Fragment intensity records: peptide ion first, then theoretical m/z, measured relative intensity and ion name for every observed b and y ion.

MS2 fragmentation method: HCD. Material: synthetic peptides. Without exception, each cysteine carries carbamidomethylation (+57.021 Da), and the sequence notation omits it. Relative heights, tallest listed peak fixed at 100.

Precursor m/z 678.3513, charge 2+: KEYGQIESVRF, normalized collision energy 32
258.145 10 b_2
322.187 6 y_2
421.208 9 b_3
421.256 2 y_3
478.230 3 b_4
508.288 17 y_4
595.812 5 b_10++
606.288 4 b_5
637.330 27 y_5
719.372 4 b_6
750.414 27 y_6
848.415 3 b_7
878.473 13 y_7
935.495 54 y_8
1034.515 2 b_9
1098.558 100 y_9
1227.600 52 y_10

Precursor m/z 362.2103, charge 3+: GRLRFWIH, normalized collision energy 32
156.077 100 y_1
214.130 9 b_2
242.161 36 b_4++
269.161 7 y_2
315.695 22 b_5++
327.214 3 b_3
408.735 36 b_6++
455.240 3 y_3
465.277 4 b_7++
483.315 3 b_4
630.383 4 b_5
816.463 7 b_6

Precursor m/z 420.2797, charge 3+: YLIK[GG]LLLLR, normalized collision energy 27
175.119 17 y_1
201.147 2 y_3++
257.689 5 y_4++
277.155 40 b_2
288.203 34 y_2
316.692 4 b_4++
373.234 2 b_5++
390.239 7 b_3
401.287 100 y_3
429.776 1 b_6++
435.300 14 y_6++
491.842 31 y_7++
514.371 67 y_4
548.384 4 y_8++
627.455 47 y_5
632.377 9 b_4
745.461 14 b_5
858.545 4 b_6
869.593 10 y_6

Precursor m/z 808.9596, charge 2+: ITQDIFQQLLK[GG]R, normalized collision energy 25
175.119 27 y_1
215.139 6 b_2
343.198 3 b_3
417.257 29 y_2
458.225 40 b_4
530.341 25 y_3
571.309 23 b_5
637.864 4 y_9++
643.425 23 y_4
701.894 30 y_10++
718.377 9 b_6
752.418 41 y_11++
771.484 28 y_5
846.436 6 b_7
899.542 43 y_6
974.494 10 b_8
1046.611 100 y_7
1087.578 13 b_9
1159.695 18 y_8
1200.662 6 b_10
1274.722 28 y_9
1402.780 8 y_10
1442.800 8 b_11

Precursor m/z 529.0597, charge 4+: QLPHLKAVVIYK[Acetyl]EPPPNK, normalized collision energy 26
147.113 5 y_1
228.134 2 y_4++
242.150 8 b_2
261.156 2 y_2
276.661 34 y_5++
358.208 10 y_3
426.235 2 y_7++
455.261 29 y_4
478.294 4 b_12+++
493.811 6 b_9++
507.766 2 y_8++
550.353 13 b_10++
552.314 100 y_5
631.885 34 b_11++
681.357 16 y_6
716.937 8 b_12++
717.441 5 b_6
781.459 2 b_13++
851.462 6 y_7
887.546 2 b_8
986.615 4 b_9
1099.699 2 b_10
1262.762 1 b_11

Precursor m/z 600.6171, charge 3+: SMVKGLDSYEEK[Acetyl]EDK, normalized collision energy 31
147.113 13 y_1
219.080 25 b_2
262.140 23 y_2
318.148 3 b_3
366.191 2 b_7++
391.182 14 y_3
410.190 2 y_6++
446.243 2 b_4
491.722 6 y_7++
503.265 2 b_5
561.288 34 y_4
616.349 10 b_6
690.330 62 y_5
731.376 29 b_7
741.852 17 y_12++
791.386 23 y_13++
818.408 38 b_8
819.373 100 y_6
981.471 10 b_9
982.436 14 y_7
1069.468 7 y_8
1110.514 3 b_10
1184.495 3 y_9
1354.601 12 y_11

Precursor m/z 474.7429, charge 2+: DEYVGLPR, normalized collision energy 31
175.119 4 y_1
245.077 60 b_2
272.172 13 y_2
385.256 4 y_3
408.140 14 b_3
442.277 100 y_4
541.346 57 y_5
704.409 47 y_6

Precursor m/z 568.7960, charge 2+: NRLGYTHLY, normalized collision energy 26
182.081 4 y_1
271.151 1 b_2
295.165 12 y_2
421.717 100 b_7++
432.224 5 y_3
478.259 60 b_8++
533.272 2 y_4
604.320 6 b_5
705.368 28 b_6
753.357 2 y_6
842.427 40 b_7
866.441 3 y_7

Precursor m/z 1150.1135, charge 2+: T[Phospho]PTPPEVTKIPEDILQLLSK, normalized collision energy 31
234.145 4 y_2
347.229 5 y_3
460.313 6 y_4
588.372 3 y_5
701.456 3 y_6
814.540 4 y_7
912.030 2 y_16++
960.556 100 y_17++
1011.080 4 y_18++
1059.606 9 y_19++
1155.662 22 y_10
1268.746 6 y_11
1396.841 2 y_12
1497.889 4 y_13

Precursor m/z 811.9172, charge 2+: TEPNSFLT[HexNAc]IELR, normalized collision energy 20
231.098 10 b_2
288.203 2 y_2
417.246 2 y_3
529.225 1 b_5
530.330 1 y_4
676.294 2 b_6
696.872 100 y_10++
789.378 2 b_7
834.457 2 y_5
947.541 3 y_6
1094.609 2 y_7
1181.641 1 y_8
1392.737 5 y_10

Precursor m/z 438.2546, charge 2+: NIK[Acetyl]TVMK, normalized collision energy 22
147.113 6 y_1
228.134 20 b_2
278.153 4 y_2
324.691 1 y_5++
377.222 3 y_3
381.233 13 y_6++
398.240 5 b_3
478.269 12 y_4
648.375 100 y_5
729.396 1 b_6

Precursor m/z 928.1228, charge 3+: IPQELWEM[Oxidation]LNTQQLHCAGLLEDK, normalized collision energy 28
147.113 27 y_1
211.144 26 b_2
262.140 68 y_2
339.203 14 b_3
391.182 36 y_3
468.245 100 b_4
504.266 23 y_4
521.753 21 y_9++
578.295 9 y_10++
581.329 38 b_5
617.350 6 y_5
674.372 30 y_6
745.409 27 y_7
756.877 17 y_13++
767.409 15 b_6
813.899 22 y_14++
870.441 17 y_15++
896.451 31 b_7
905.440 54 y_8
943.959 23 y_16++
1008.480 36 y_17++
1042.499 53 y_9
1043.487 53 b_8
1054.998 7 b_17++
1083.509 12 b_18++
1101.520 51 y_18++
1155.583 30 y_10
1158.062 31 y_19++
1222.583 32 y_20++
1270.614 9 b_10
1283.641 20 y_11
1286.612 14 y_21++
1318.628 7 b_22++
1512.748 12 y_13
1626.790 9 y_14
1627.778 11 b_13

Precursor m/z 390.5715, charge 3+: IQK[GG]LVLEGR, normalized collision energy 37
175.119 29 y_1
232.140 74 y_2
242.150 19 b_2
242.648 3 b_3++
361.183 63 y_3
474.267 100 y_4
484.288 18 b_3
573.336 42 y_5
597.372 5 b_4
686.420 23 y_6
696.440 2 b_5

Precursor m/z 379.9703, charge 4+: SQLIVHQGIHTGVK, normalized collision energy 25
147.113 24 y_1
216.098 53 b_2
271.158 9 y_5++
303.203 8 y_3
326.182 12 y_9+++
329.182 6 b_3
356.211 5 y_7++
359.205 30 y_10+++
396.900 37 y_11+++
404.250 23 y_4
420.240 9 y_8++
434.594 49 y_12+++
442.266 2 b_4
477.281 2 y_13+++
488.770 100 y_9++
538.304 99 y_10++
594.846 26 y_11++
711.415 21 y_7
839.473 26 y_8
976.532 2 y_9